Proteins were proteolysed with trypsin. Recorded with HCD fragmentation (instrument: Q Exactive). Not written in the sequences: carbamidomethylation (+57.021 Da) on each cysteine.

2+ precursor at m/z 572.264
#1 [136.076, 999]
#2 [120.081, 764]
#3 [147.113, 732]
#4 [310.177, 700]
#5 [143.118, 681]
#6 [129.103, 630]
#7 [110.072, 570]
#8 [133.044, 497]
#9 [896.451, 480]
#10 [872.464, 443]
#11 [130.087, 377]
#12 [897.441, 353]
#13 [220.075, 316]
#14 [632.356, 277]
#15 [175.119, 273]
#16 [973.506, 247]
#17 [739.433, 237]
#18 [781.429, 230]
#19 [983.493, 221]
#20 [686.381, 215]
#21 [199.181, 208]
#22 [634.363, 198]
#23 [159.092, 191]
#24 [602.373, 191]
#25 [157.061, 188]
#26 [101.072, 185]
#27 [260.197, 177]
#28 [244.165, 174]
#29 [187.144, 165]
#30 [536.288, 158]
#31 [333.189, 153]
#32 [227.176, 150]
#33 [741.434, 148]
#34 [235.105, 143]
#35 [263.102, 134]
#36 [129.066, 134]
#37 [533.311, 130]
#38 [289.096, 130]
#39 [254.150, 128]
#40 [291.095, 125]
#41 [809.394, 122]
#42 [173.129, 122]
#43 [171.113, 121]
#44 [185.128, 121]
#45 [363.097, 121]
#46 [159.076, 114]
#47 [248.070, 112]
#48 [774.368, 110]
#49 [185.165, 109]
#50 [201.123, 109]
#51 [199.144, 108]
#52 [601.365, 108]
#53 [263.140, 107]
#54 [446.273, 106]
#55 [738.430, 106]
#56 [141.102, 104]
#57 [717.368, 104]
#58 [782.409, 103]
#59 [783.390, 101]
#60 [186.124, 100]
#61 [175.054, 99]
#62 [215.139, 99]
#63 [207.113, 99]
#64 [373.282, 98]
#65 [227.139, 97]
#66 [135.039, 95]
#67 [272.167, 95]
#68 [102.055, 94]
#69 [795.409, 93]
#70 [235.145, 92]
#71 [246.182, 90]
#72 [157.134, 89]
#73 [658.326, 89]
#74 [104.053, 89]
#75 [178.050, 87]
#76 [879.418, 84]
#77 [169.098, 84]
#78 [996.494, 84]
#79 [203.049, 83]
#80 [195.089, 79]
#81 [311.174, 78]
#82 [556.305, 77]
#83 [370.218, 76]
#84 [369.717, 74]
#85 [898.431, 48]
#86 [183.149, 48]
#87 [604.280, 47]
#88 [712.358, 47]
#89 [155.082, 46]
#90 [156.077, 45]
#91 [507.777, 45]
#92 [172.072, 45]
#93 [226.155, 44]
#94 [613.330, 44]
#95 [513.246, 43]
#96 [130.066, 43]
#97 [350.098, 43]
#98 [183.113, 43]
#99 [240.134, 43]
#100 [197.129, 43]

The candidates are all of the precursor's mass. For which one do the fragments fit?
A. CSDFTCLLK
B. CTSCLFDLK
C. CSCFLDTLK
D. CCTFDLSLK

Result: A, CSDFTCLLK. Matching the b and y ions to the spectrum gives 10 for A, 4 for B, 5 for C and 3 for D.

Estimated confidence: high
What each peak is: y1 = 147.113, y2 = 260.197, y3 = 373.282, y4 = 533.311, y5 = 634.363, y6 = 781.429, y7 = 896.451, y8 = 983.493, b2 = 248.070, b3 = 363.097, y1-18 = 129.103, y1-17 = 130.087, a1 = 133.044, a2 = 220.075, immonium F = 120.081